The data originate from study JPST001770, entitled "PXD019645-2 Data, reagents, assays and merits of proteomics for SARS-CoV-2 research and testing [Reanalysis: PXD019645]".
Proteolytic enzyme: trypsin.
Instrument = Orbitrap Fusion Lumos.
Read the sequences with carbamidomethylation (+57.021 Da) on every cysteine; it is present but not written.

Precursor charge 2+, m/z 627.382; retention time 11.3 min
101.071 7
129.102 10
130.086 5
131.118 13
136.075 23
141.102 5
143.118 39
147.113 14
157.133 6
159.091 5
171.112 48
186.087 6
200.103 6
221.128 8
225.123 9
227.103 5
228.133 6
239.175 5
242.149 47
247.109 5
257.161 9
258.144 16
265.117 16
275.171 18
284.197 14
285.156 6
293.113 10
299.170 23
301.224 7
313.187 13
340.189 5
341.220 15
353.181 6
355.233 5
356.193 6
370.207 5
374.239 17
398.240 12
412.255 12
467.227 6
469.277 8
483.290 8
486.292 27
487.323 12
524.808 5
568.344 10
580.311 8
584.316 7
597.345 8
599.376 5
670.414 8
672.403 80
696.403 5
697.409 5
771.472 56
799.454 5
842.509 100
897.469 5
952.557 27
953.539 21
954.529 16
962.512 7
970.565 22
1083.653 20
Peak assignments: 147.113: y1 +K; 275.171: y2 +Q; 374.239: y3 +V; 487.323: y4 +L; 672.403: y6 +GQ; 771.472: y7 +V; 842.509: y8 +A; 970.565: y9 +Q; 1083.653: y10 +L; 171.112: b2 +AV; 284.197: b3 +L; 412.255: b4 +Q; 483.290: b5 +A; 129.102: y1-H2O; 130.086: y1-NH3; 257.161: y2-H2O; 258.144: y2-NH3; 953.539: y9-NH3; 143.118: a2; 186.087: int(GQ); 200.103: int(QA); 228.133: int(VQ); 242.149: int(LQ); 285.156: int(VGQ); 299.170: int(QAV); 313.187: int(LQA); 341.220: int(VLQ); 356.193: int(QAVG); 398.240: int(VGQL); 469.277: int(QLVQ); 101.071: immonium Q
Best candidate: AVLQAVGQLVQK
Confidence: high, 99%
Molecular formula: C56H100N16O16
Calculated mass: 1252.7503 Da
Explained intensity: 70%
Bonds covered: 9 of 11
Measured neutral mass: 1252.749 Da
Order not fixed by the main ion series: A1-V2, G7-Q8